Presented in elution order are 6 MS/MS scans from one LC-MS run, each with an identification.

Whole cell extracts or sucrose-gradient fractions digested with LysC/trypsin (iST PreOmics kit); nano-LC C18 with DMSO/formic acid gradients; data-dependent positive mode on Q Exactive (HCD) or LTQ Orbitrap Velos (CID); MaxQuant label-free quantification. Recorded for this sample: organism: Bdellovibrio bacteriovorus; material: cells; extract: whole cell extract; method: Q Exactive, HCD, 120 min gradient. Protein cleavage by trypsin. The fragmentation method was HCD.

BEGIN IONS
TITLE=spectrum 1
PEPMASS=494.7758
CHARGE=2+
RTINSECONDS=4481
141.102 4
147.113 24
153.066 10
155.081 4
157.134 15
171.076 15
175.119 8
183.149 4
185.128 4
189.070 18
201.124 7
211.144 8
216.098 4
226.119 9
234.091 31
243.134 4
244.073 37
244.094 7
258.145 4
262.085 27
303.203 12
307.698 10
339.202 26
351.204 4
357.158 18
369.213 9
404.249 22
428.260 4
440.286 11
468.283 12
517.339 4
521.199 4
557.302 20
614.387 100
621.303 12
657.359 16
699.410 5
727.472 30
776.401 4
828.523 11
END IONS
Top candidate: C[Carbamidomethyl]TLPLTGVK, very likely, 90%
Matched peaks:
y1 +K: 147.113
y3 +GV: 303.203
y4 +T: 404.249
y5 +L: 517.339
y6 +P: 614.387
y6++: 307.698
y7 +L: 727.472
y8 +T: 828.523
b2 +C[Carbamidomethyl]T: 262.085
b2-H2O: 244.073
b3-H2O: 357.158
a2: 234.091
int LP-CO: 183.149
int LP: 211.144
int TGV: 258.145
int PLTG: 369.213
int PLTGV: 468.283

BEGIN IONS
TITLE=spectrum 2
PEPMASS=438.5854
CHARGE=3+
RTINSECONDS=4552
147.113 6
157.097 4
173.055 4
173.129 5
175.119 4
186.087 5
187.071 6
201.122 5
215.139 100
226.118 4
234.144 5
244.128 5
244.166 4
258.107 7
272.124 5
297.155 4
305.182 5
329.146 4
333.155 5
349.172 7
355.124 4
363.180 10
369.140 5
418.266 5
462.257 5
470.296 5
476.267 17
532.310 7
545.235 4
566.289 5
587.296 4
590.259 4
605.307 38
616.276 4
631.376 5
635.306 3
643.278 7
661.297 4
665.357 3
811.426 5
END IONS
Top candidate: IPAQSSVVNLASK, very likely, 90%
Matched peaks:
y1 +K: 147.113
y2 +S: 234.144
y3 +A: 305.182
y4 +L: 418.266
y5 +N: 532.310
y6 +V: 631.376
y4-NH3++: 201.122
b6-H2O: 566.289
b7-H2O: 665.357

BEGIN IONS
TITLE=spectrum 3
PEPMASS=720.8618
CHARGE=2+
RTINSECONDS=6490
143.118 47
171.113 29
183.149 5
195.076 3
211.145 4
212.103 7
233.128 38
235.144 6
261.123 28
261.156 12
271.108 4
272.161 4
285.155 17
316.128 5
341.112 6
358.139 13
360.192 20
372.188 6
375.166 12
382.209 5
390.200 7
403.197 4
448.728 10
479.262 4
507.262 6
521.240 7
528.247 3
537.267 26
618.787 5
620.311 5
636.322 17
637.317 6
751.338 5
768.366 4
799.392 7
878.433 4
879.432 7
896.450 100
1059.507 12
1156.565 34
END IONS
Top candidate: GINPYPYVFENK, near certain, 99%
Matched peaks:
y2 +NK: 261.156
y3 +E: 390.200
y4 +F: 537.267
y6 +YV: 799.392
y7 +P: 896.450
y7++: 448.728
y8 +Y: 1059.507
y9 +P: 1156.565
b2 +GI: 171.113
b3 +N: 285.155
b4 +P: 382.209
y3-H2O: 372.188
y7-H2O: 878.433
b5-NH3: 528.247
a2: 143.118
int NP: 212.103
int PY-CO: 233.128
int PY: 261.123
int PYV: 360.192
int NPY: 375.166
int PYVF: 507.262
int PYPY: 521.240
int PYPYV: 620.311

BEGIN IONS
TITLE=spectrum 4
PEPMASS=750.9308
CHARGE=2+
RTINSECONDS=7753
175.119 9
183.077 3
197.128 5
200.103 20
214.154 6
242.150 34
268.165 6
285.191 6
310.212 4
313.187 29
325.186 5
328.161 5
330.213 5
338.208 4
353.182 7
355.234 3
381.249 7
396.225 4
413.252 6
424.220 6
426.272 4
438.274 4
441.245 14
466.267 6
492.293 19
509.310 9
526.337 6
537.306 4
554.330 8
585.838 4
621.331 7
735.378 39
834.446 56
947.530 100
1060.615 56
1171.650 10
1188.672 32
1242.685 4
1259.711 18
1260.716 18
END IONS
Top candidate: AGIAQILVNEGFIR, near certain, 99%
Matched peaks:
y1 +R: 175.119
y4 +GFI: 492.293
y5 +E: 621.331
y6 +N: 735.378
y7 +V: 834.446
y8 +L: 947.530
y9 +I: 1060.615
y10 +Q: 1188.672
y11 +A: 1259.711
b3 +AGI: 242.150
b4 +A: 313.187
b5 +Q: 441.245
b6 +I: 554.330
y10-NH3: 1171.650
y10-H2O++: 585.838
y11-NH3: 1242.685
b5-NH3: 424.220
b6-NH3: 537.306
a3: 214.154
a4: 285.191
a5: 413.252
a6: 526.337
int AQ: 200.103
int QIL: 355.234
int IAQI: 426.272
y11 isotope: 1260.716

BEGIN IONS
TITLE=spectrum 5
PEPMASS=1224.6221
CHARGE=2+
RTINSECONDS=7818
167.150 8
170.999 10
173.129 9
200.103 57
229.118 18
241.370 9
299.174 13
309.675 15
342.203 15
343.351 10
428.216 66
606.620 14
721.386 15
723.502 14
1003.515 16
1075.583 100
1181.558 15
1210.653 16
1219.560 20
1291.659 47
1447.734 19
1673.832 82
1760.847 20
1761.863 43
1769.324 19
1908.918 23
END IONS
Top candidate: AQVEIFSPEGVTDPSAVAFDAVAK, very likely, 90%
Matched peaks:
y7: 721.386
y11: 1075.583
y13 +TD: 1291.659
y15 +GV: 1447.734
y17 +PE: 1673.832
y18 +S: 1760.847
b2 +AQ: 200.103
b3 +V: 299.174
b4 +E: 428.216
int VE: 229.118
int VEI: 342.203

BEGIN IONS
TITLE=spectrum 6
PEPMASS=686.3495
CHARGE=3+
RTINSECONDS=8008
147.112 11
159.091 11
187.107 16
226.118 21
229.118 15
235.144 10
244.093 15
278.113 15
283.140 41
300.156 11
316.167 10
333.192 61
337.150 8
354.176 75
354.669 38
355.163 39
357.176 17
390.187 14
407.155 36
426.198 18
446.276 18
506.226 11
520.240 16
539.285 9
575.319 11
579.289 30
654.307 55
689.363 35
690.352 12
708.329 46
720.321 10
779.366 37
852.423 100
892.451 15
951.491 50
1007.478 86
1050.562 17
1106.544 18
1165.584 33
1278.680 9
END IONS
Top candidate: PGQAPQEALDVVYNEIWK, very likely, 90%
Matched peaks:
y1 +K: 147.112
y2 +W: 333.192
y3 +I: 446.276
y4 +E: 575.319
y5 +N: 689.363
y6 +Y: 852.423
y7 +V: 951.491
y8 +V: 1050.562
y9 +D: 1165.584
y10 +L: 1278.680
b3 +PGQ: 283.140
b4 +A: 354.176
b6 +PQ: 579.289
b7 +E: 708.329
b8 +A: 779.366
b9 +L: 892.451
b10 +D: 1007.478
b11 +V: 1106.544
y2-NH3: 316.167
b4-NH3: 337.150
int PQ: 226.118
int LD: 229.118
int NE: 244.093
int YN: 278.113
int ALD: 300.156
int PQE: 355.163
int NEI: 357.176
int YNE: 407.155
int APQE: 426.198
int VYNE: 506.226
int YNEI: 520.240
int PQEAL: 539.285
int PQEALD: 654.307
Imm-W: 159.091